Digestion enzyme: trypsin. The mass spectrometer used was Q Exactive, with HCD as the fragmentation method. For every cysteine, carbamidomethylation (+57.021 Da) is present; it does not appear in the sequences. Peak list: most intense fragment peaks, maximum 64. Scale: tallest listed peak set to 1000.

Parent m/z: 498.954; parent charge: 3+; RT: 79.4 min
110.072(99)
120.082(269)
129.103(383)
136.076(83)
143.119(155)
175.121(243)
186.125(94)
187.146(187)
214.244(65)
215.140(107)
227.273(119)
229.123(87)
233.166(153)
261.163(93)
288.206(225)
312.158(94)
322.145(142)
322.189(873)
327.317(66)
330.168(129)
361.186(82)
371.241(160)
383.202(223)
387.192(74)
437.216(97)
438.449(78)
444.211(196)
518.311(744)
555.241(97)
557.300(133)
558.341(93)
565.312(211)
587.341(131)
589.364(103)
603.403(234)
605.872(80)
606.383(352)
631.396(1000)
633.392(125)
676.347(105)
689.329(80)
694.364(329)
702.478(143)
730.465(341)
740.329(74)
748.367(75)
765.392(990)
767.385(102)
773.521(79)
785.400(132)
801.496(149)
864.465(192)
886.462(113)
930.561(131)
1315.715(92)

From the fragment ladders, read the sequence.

The precursor at m/z 498.954 with charge 3+ has a neutral mass of 1493.840 Da.

y ions in order from the C-terminus, measured from water plus a proton (19.018):
y1 175.121: +156.103 = R
y2 322.189: +147.068 = F
y3 437.216: +115.027 = D
y4 565.312: +128.096 = K
y5 694.364: +129.052 = tentatively E
y6 765.392: +71.028 = A
y7 864.465: +99.073 = V
Interval from the last y ion to the full peptide (MH+): 630.38 = a gap, not read here

b ions in order from the N-terminus, measured from a proton (1.007):
b? 371.241: +370.234 = a gap, not read here
b? 518.311: +147.070 = F
b? 631.396: +113.085 = L/I
b? 730.465: +99.069 = V
b? 801.496: +71.031 = A

The steps fix <370.234>FLVA<129.052>KDFR, where a mass stands for residues that they leave open. Mass does not tell L from I, so L stands for either.

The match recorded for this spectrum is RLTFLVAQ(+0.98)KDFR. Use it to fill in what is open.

370.234 = RLT (calculated 370.233)
129.052 = Q(+0.98) (calculated 129.043)
Its calculated mass is 1493.835 Da, and the precursor gives 1493.840.

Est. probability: 0.99
Assigned peaks: [(120.082, "imm F"), (175.121, "y1"), (186.125, "b3^2"), (187.146, "int(LT-CO)"), (215.140, "int(LT)"), (233.166, "int(FL-CO)"), (261.163, "int(FL)"), (322.189, "y2"), (371.241, "b3"), (383.202, "y6^2"), (437.216, "y3"), (444.211, "int(AQ(+0.98)KD)"), (518.311, "b4"), (565.312, "y4"), (587.341, "b10^2"), (603.403, "a5"), (631.396, "b5"), (676.347, "y5-H2O"), (694.364, "y5"), (730.465, "b6"), (748.367, "y6-NH3"), (765.392, "y6"), (801.496, "b7"), (864.465, "y7"), (930.561, "b8")]